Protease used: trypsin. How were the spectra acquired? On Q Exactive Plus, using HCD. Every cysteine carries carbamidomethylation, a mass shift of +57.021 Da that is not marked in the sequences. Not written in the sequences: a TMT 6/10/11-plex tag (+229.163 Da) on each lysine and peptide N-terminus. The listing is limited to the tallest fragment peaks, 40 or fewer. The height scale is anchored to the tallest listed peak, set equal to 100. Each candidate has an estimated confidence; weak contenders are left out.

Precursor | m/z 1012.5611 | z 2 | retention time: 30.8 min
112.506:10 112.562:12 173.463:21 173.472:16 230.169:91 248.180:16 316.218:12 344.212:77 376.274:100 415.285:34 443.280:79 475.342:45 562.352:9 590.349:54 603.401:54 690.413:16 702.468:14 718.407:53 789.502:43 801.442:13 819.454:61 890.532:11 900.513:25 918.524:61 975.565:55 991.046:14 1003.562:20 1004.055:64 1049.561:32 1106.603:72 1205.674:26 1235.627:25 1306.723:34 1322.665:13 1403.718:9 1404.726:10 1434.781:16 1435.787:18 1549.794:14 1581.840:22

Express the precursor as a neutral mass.
Taking the proton mass 1.00728 off the m/z and then multiplying by 2 gives 2023.108 Da.

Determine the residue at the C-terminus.
Lysine [K].

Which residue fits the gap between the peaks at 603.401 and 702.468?
The residue mass of valine (V) is 99.068, which matches the gap of 99.067.

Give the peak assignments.
| m/z | ion |
|---|---|
| 376.274 | y1 |
| 475.342 | y2 |
| 603.401 | y3 |
| 702.468 | y4 |
| 789.502 | y5 |
| 975.565 | y7 |
| 1205.674 | y9 |
| 1306.723 | y10 |
| 1434.781 | y11 |
| 1581.840 | y12 |
| 344.212 | b1 |
| 443.280 | b2 |
| 590.349 | b3 |
| 718.407 | b4 |
| 819.454 | b5 |
| 918.524 | b6 |
| 1049.561 | b7 |
| 1235.627 | b9 |
| 1322.665 | b10 |
| 1549.794 | b12 |
| 801.442 | b5-H2O |
| 900.513 | b6-H2O |
| 1403.718 | b11-H2O |
| 316.218 | a1 |
| 415.285 | a2 |
| 562.352 | a3 |
| 690.413 | a4 |
| 890.532 | a6 |
| 1003.562 | precursor-H2O²⁺ |
| 1004.055 | precursor-NH3²⁺ |
| 230.169 | tag ion |
| 1404.726 | b11-H2O iso1 |
| 1435.787 | y11 iso1 |

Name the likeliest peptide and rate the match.
NVFQTVMGESVQVK
Reliability: high, 99%

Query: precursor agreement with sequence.
m/z (calc) = 1012.5662; error = -5.0 ppm.

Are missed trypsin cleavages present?
No missed sites.